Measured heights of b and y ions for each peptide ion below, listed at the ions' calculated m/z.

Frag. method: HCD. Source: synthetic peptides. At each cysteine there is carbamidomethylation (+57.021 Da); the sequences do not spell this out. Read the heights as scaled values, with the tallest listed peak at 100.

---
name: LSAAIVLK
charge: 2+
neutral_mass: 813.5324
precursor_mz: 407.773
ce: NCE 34
peaks:
  - {mz: 147.11, intensity: 95, ion: "y1"}
  - {mz: 201.12, intensity: 11, ion: "b2"}
  - {mz: 260.20, intensity: 100, ion: "y2"}
  - {mz: 272.16, intensity: 30, ion: "b3"}
  - {mz: 343.20, intensity: 25, ion: "b4"}
  - {mz: 359.27, intensity: 23, ion: "y3"}
  - {mz: 472.35, intensity: 6, ion: "y4"}
  - {mz: 543.39, intensity: 6, ion: "y5"}
  - {mz: 614.42, intensity: 11, ion: "y6"}
  - {mz: 701.46, intensity: 20, ion: "y7"}

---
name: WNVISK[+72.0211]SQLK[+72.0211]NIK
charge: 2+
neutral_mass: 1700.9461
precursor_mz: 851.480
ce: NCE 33
peaks:
  - {mz: 147.11, intensity: 11, ion: "y1"}
  - {mz: 260.20, intensity: 5, ion: "y2"}
  - {mz: 301.13, intensity: 100, ion: "b2"}
  - {mz: 374.24, intensity: 16, ion: "y3"}
  - {mz: 400.20, intensity: 42, ion: "b3"}
  - {mz: 513.28, intensity: 3, ion: "b4"}
  - {mz: 574.36, intensity: 24, ion: "y4"}
  - {mz: 595.34, intensity: 3, ion: "y9++"}
  - {mz: 600.31, intensity: 2, ion: "b5"}
  - {mz: 687.44, intensity: 12, ion: "y5"}
  - {mz: 815.50, intensity: 9, ion: "y6"}
  - {mz: 902.53, intensity: 29, ion: "y7"}
  - {mz: 1015.52, intensity: 3, ion: "b8"}
  - {mz: 1102.65, intensity: 16, ion: "y8"}
  - {mz: 1128.60, intensity: 3, ion: "b9"}
  - {mz: 1189.68, intensity: 61, ion: "y9"}
  - {mz: 1302.76, intensity: 32, ion: "y10"}
  - {mz: 1401.83, intensity: 9, ion: "y11"}
  - {mz: 1515.87, intensity: 2, ion: "y12"}

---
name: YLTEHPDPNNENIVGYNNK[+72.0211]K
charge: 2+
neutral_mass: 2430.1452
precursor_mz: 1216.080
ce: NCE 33
peaks:
  - {mz: 277.15, intensity: 25, ion: "b2"}
  - {mz: 347.23, intensity: 60, ion: "y2"}
  - {mz: 644.30, intensity: 69, ion: "b5"}
  - {mz: 738.38, intensity: 26, ion: "y5"}
  - {mz: 795.40, intensity: 100, ion: "y6"}
  - {mz: 856.38, intensity: 85, ion: "b7"}
  - {mz: 894.47, intensity: 57, ion: "y7"}
  - {mz: 1575.78, intensity: 56, ion: "y13"}

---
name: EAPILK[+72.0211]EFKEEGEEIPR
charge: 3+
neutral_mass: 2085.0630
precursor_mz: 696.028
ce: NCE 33
peaks:
  - {mz: 175.12, intensity: 14, ion: "y1"}
  - {mz: 201.09, intensity: 16, ion: "b2"}
  - {mz: 272.17, intensity: 35, ion: "y2"}
  - {mz: 298.14, intensity: 4, ion: "b3"}
  - {mz: 385.26, intensity: 19, ion: "y3"}
  - {mz: 411.22, intensity: 2, ion: "b4"}
  - {mz: 514.30, intensity: 23, ion: "y4"}
  - {mz: 543.77, intensity: 15, ion: "y9++"}
  - {mz: 617.31, intensity: 20, ion: "y10++"}
  - {mz: 629.34, intensity: 28, ion: "b10++"}
  - {mz: 643.34, intensity: 10, ion: "y5"}
  - {mz: 681.83, intensity: 15, ion: "y11++"}
  - {mz: 700.36, intensity: 53, ion: "y6"}
  - {mz: 781.89, intensity: 81, ion: "y12++"}
  - {mz: 829.41, intensity: 50, ion: "y7"}
  - {mz: 838.43, intensity: 100, ion: "y13++"}
  - {mz: 894.97, intensity: 33, ion: "y14++"}
  - {mz: 943.50, intensity: 43, ion: "y15++"}
  - {mz: 958.45, intensity: 63, ion: "y8"}
  - {mz: 979.02, intensity: 2, ion: "y16++"}
  - {mz: 1086.54, intensity: 25, ion: "y9"}
  - {mz: 1233.61, intensity: 26, ion: "y10"}
  - {mz: 1362.65, intensity: 23, ion: "y11"}
  - {mz: 1562.77, intensity: 7, ion: "y12"}
  - {mz: 1675.85, intensity: 2, ion: "y13"}

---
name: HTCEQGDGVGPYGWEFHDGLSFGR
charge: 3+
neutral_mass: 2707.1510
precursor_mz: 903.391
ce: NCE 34
peaks:
  - {mz: 175.12, intensity: 40, ion: "y1"}
  - {mz: 232.14, intensity: 67, ion: "y2"}
  - {mz: 239.11, intensity: 42, ion: "b2"}
  - {mz: 379.21, intensity: 9, ion: "y3"}
  - {mz: 443.16, intensity: 4, ion: "b8++"}
  - {mz: 444.72, intensity: 34, ion: "y8++"}
  - {mz: 466.24, intensity: 29, ion: "y4"}
  - {mz: 518.25, intensity: 12, ion: "y9++"}
  - {mz: 528.19, intensity: 11, ion: "b4"}
  - {mz: 579.32, intensity: 5, ion: "y5"}
  - {mz: 582.78, intensity: 4, ion: "y10++"}
  - {mz: 636.35, intensity: 100, ion: "y6"}
  - {mz: 656.25, intensity: 13, ion: "b5"}
  - {mz: 675.81, intensity: 9, ion: "y11++"}
  - {mz: 704.33, intensity: 20, ion: "y12++"}
  - {mz: 751.37, intensity: 61, ion: "y7"}
  - {mz: 828.29, intensity: 21, ion: "b7"}
  - {mz: 834.38, intensity: 16, ion: "y14++"}
  - {mz: 862.89, intensity: 36, ion: "y15++"}
  - {mz: 885.32, intensity: 25, ion: "b8"}
  - {mz: 888.43, intensity: 61, ion: "y8"}
  - {mz: 912.43, intensity: 4, ion: "y16++"}
  - {mz: 940.94, intensity: 13, ion: "y17++"}
  - {mz: 984.38, intensity: 35, ion: "b9"}
  - {mz: 1035.50, intensity: 63, ion: "y9"}
  - {mz: 1041.41, intensity: 40, ion: "b10"}
  - {mz: 1164.54, intensity: 48, ion: "y10"}
  - {mz: 1235.53, intensity: 4, ion: "y22++"}
  - {mz: 1301.52, intensity: 8, ion: "b12"}
  - {mz: 1350.62, intensity: 24, ion: "y11"}
  - {mz: 1358.54, intensity: 16, ion: "b13"}
  - {mz: 1407.64, intensity: 38, ion: "y12"}
  - {mz: 1570.71, intensity: 12, ion: "y13"}
  - {mz: 1667.76, intensity: 11, ion: "y14"}
  - {mz: 1673.66, intensity: 5, ion: "b15"}
  - {mz: 1724.78, intensity: 18, ion: "y15"}
  - {mz: 1880.87, intensity: 4, ion: "y17"}

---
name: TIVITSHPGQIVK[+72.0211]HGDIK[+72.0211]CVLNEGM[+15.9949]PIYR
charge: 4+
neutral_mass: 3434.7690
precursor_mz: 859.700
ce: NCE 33
peaks:
  - {mz: 175.12, intensity: 46, ion: "y1"}
  - {mz: 215.14, intensity: 82, ion: "b2"}
  - {mz: 274.66, intensity: 14, ion: "y4++"}
  - {mz: 314.21, intensity: 51, ion: "b3"}
  - {mz: 338.18, intensity: 23, ion: "y2"}
  - {mz: 427.29, intensity: 9, ion: "b4"}
  - {mz: 451.27, intensity: 7, ion: "y3"}
  - {mz: 498.23, intensity: 6, ion: "y8++"}
  - {mz: 548.32, intensity: 94, ion: "y4"}
  - {mz: 695.35, intensity: 11, ion: "y5"}
  - {mz: 752.38, intensity: 66, ion: "y6"}
  - {mz: 752.43, intensity: 7, ion: "b7"}
  - {mz: 878.47, intensity: 36, ion: "b16++"}
  - {mz: 881.42, intensity: 31, ion: "y7"}
  - {mz: 914.48, intensity: 7, ion: "b24+++"}
  - {mz: 935.02, intensity: 35, ion: "b17++"}
  - {mz: 995.46, intensity: 100, ion: "y8"}
  - {mz: 1035.07, intensity: 71, ion: "b18++"}
  - {mz: 1108.55, intensity: 47, ion: "y9"}
  - {mz: 1207.61, intensity: 9, ion: "y10"}
  - {mz: 1371.22, intensity: 11, ion: "b24++"}
  - {mz: 1446.83, intensity: 11, ion: "b13"}

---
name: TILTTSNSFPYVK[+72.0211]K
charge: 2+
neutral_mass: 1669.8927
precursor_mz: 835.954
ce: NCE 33
peaks:
  - {mz: 147.11, intensity: 13, ion: "y1"}
  - {mz: 215.14, intensity: 99, ion: "b2"}
  - {mz: 328.22, intensity: 19, ion: "b3"}
  - {mz: 347.23, intensity: 57, ion: "y2"}
  - {mz: 429.27, intensity: 7, ion: "b4"}
  - {mz: 446.30, intensity: 16, ion: "y3"}
  - {mz: 609.36, intensity: 4, ion: "y4"}
  - {mz: 706.41, intensity: 100, ion: "y5"}
  - {mz: 818.43, intensity: 2, ion: "b8"}
  - {mz: 853.48, intensity: 22, ion: "y6"}
  - {mz: 940.51, intensity: 16, ion: "y7"}
  - {mz: 1054.56, intensity: 18, ion: "y8"}
  - {mz: 1141.59, intensity: 30, ion: "y9"}
  - {mz: 1225.61, intensity: 7, ion: "b11"}
  - {mz: 1242.64, intensity: 31, ion: "y10"}
  - {mz: 1343.68, intensity: 31, ion: "y11"}
  - {mz: 1456.77, intensity: 21, ion: "y12"}

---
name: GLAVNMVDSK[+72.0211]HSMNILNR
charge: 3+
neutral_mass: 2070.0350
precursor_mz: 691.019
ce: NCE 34
peaks:
  - {mz: 171.11, intensity: 100, ion: "b2"}
  - {mz: 175.12, intensity: 73, ion: "y1"}
  - {mz: 242.15, intensity: 82, ion: "b3"}
  - {mz: 289.16, intensity: 14, ion: "y2"}
  - {mz: 341.22, intensity: 10, ion: "b4"}
  - {mz: 402.25, intensity: 17, ion: "y3"}
  - {mz: 492.76, intensity: 13, ion: "y8++"}
  - {mz: 515.33, intensity: 9, ion: "y4"}
  - {mz: 592.81, intensity: 6, ion: "y9++"}
  - {mz: 629.37, intensity: 21, ion: "y5"}
  - {mz: 636.33, intensity: 17, ion: "y10++"}
  - {mz: 693.84, intensity: 36, ion: "y11++"}
  - {mz: 743.38, intensity: 37, ion: "y12++"}
  - {mz: 760.41, intensity: 27, ion: "y6"}
  - {mz: 800.40, intensity: 7, ion: "b8"}
  - {mz: 808.90, intensity: 18, ion: "y13++"}
  - {mz: 835.41, intensity: 7, ion: "b15++"}
  - {mz: 847.45, intensity: 74, ion: "y7"}
  - {mz: 865.92, intensity: 47, ion: "y14++"}
  - {mz: 915.45, intensity: 9, ion: "y15++"}
  - {mz: 950.97, intensity: 9, ion: "y16++"}
  - {mz: 984.50, intensity: 78, ion: "y8"}
  - {mz: 1184.62, intensity: 16, ion: "y9"}
  - {mz: 1271.65, intensity: 23, ion: "y10"}
  - {mz: 1386.68, intensity: 45, ion: "y11"}
  - {mz: 1485.75, intensity: 14, ion: "y12"}

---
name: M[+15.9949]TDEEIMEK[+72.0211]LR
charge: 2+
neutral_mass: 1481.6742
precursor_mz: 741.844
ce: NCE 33
peaks:
  - {mz: 175.12, intensity: 27, ion: "y1"}
  - {mz: 249.09, intensity: 36, ion: "b2"}
  - {mz: 288.20, intensity: 14, ion: "y2"}
  - {mz: 364.12, intensity: 10, ion: "b3"}
  - {mz: 488.32, intensity: 25, ion: "y3"}
  - {mz: 493.16, intensity: 10, ion: "b4"}
  - {mz: 617.36, intensity: 36, ion: "y4"}
  - {mz: 622.20, intensity: 11, ion: "b5"}
  - {mz: 735.29, intensity: 1, ion: "b6"}
  - {mz: 748.40, intensity: 100, ion: "y5"}
  - {mz: 861.49, intensity: 77, ion: "y6"}
  - {mz: 990.53, intensity: 57, ion: "y7"}
  - {mz: 1119.57, intensity: 45, ion: "y8"}
  - {mz: 1234.60, intensity: 64, ion: "y9"}
  - {mz: 1335.65, intensity: 17, ion: "y10"}

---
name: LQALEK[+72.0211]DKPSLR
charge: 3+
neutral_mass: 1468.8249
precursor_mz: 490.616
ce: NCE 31
peaks:
  - {mz: 175.12, intensity: 28, ion: "y1"}
  - {mz: 236.65, intensity: 1, ion: "y4++"}
  - {mz: 242.15, intensity: 33, ion: "b2"}
  - {mz: 288.20, intensity: 6, ion: "y2"}
  - {mz: 300.70, intensity: 1, ion: "y5++"}
  - {mz: 313.19, intensity: 12, ion: "b3"}
  - {mz: 358.21, intensity: 2, ion: "y6++"}
  - {mz: 375.24, intensity: 5, ion: "y3"}
  - {mz: 458.27, intensity: 32, ion: "y7++"}
  - {mz: 472.29, intensity: 57, ion: "y4"}
  - {mz: 522.79, intensity: 29, ion: "y8++"}
  - {mz: 548.31, intensity: 11, ion: "b9++"}
  - {mz: 555.31, intensity: 1, ion: "b5"}
  - {mz: 579.33, intensity: 35, ion: "y9++"}
  - {mz: 600.38, intensity: 22, ion: "y5"}
  - {mz: 614.85, intensity: 100, ion: "y10++"}
  - {mz: 648.36, intensity: 1, ion: "b11++"}
  - {mz: 678.88, intensity: 13, ion: "y11++"}
  - {mz: 715.41, intensity: 18, ion: "y6"}
  - {mz: 870.46, intensity: 1, ion: "b7"}
  - {mz: 915.53, intensity: 8, ion: "y7"}
  - {mz: 1044.57, intensity: 12, ion: "y8"}
  - {mz: 1157.65, intensity: 2, ion: "y9"}